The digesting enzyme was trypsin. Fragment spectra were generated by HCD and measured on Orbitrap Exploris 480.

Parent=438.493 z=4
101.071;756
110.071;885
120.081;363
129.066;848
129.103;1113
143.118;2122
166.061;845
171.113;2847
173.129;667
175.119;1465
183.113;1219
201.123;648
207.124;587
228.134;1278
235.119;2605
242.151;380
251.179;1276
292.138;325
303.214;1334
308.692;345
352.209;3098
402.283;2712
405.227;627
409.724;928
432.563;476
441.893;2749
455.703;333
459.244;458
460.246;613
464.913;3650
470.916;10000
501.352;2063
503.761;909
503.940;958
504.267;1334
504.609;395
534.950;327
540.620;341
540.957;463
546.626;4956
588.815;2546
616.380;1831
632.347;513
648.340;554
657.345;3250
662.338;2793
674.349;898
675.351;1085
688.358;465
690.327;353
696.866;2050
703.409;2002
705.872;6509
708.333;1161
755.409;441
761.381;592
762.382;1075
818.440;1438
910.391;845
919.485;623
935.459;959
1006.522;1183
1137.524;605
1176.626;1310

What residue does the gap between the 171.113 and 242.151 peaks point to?
Observed difference: 71.038. Matching residue: alanine (A). Residue mass: 71.037.

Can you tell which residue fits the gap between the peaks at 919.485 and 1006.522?
Peak-to-peak difference 87.037; matches serine (S), residue mass 87.032.

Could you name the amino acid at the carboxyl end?
R, that is, arginine.

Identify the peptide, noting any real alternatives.
IGAVPHGLSTDSDVVKR
Certainty: 99%

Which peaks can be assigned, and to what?
| m/z | ion |
|---|---|
| 101.071 | internal-GA-CO |
| 110.071 | immonium H |
| 129.066 | internal-GA |
| 143.118 | a(2) |
| 171.113 | b(2) |
| 173.129 | internal-LS-CO |
| 175.119 | y(1) |
| 183.113 | internal-LS-H2O |
| 201.123 | internal-LS |
| 207.124 | internal-PH-CO |
| 228.134 | internal-GAV |
| 235.119 | internal-PH |
| 242.151 | b(3) |
| 251.179 | y(4)^2 |
| 292.138 | internal-PHG |
| 303.214 | y(2) |
| 308.692 | y(5)^2 |
| 352.209 | y(6)^2 |
| 402.283 | y(3) |
| 405.227 | internal-AVPH |
| 409.724 | y(7)^2 |
| 460.246 | y(8)^2 |
| 470.916 | y(13)^3 |
| 501.352 | y(4) |
| 503.761 | y(9)^2 |
| 503.940 | y(14)^3 |
| 546.626 | y(16)^3 |
| 588.815 | y(11)^2 |
| 616.380 | y(5) |
| 632.347 | b(7) |
| 648.340 | y(12)-H2O^2 |
| 657.345 | y(12)^2 |
| 696.866 | y(13)-H2O^2 |
| 703.409 | y(6) |
| 705.872 | y(13)^2 |
| 755.409 | y(14)^2 |
| 818.440 | y(7) |
| 919.485 | y(8) |
| 1006.522 | y(9) |
| 1176.626 | y(11) |